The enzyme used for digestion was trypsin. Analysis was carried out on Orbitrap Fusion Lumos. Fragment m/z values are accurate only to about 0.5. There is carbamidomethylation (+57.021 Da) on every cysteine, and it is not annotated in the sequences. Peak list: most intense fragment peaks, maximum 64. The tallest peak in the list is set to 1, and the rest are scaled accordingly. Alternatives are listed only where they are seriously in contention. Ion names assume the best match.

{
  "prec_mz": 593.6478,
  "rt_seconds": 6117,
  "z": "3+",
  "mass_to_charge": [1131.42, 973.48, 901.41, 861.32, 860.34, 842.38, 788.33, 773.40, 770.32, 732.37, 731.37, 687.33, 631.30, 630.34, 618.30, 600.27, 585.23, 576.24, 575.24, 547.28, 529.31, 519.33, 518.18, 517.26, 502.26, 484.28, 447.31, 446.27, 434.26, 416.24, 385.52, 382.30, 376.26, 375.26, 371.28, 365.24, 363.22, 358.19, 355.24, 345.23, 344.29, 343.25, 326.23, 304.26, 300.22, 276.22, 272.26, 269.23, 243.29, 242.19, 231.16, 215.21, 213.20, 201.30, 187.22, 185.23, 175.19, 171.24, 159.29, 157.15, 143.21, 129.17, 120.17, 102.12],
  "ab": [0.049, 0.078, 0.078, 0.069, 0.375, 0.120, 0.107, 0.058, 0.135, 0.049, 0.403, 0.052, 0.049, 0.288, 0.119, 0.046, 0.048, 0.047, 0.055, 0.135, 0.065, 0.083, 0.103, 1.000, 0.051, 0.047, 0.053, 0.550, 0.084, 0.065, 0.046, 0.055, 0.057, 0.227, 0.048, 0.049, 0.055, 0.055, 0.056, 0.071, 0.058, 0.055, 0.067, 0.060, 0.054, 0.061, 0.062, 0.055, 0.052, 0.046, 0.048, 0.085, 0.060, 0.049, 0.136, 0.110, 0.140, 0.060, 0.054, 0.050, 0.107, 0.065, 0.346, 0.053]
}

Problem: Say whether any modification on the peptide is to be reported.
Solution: No, none to report.

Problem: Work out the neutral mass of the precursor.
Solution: Result 1777.922 Da; calc: (m/z − 1.00728) × 3.

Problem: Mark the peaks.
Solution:
| m/z | ion |
|---|---|
| 120.17 | Imm-F |
| 129.17 | b(2) |
| 157.15 | y(1)-H2O |
| 175.19 | y(1) |
| 276.22 | b(3) |
| 304.26 | y(2) |
| 345.23 | b(4)-H2O |
| 358.19 | y(3)-NH3 |
| 363.22 | b(4) |
| 375.26 | y(3) |
| 376.26 | y(3) iso1 |
| 416.24 | b(5)-H2O |
| 434.26 | b(5) |
| 446.27 | y(4) |
| 447.31 | y(4) iso1 |
| 517.26 | y(5) |
| 518.18 | y(5) iso1 |
| 547.28 | b(6) |
| 575.24 | b(12)++ |
| 600.27 | b(7)-H2O |
| 618.30 | b(7) |
| 630.34 | y(6) |
| 631.30 | y(6) iso1 |
| 687.33 | b(8)-H2O |
| 731.37 | y(7) |
| 732.37 | y(7) iso1 |
| 788.33 | b(9)-H2O |
| 842.38 | y(8)-H2O |
| 860.34 | y(8) |
| 861.32 | y(8) iso1 |
| 973.48 | y(9) |

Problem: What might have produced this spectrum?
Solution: AGFSALASTIETLAAAER (near certain, 99%)

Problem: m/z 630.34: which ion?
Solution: You are looking at y(6) at m/z 630.34, which corresponds to the last 6 residues (LAAAER), charge 1+.

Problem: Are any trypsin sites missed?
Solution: None.

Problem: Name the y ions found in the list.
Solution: y1, y2, y3, y4, y5, y6, y7, y8 and y9.

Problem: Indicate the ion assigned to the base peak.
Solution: m/z 517.26 is identified as y(5), representing the last 5 residues (AAAER), charge 1+.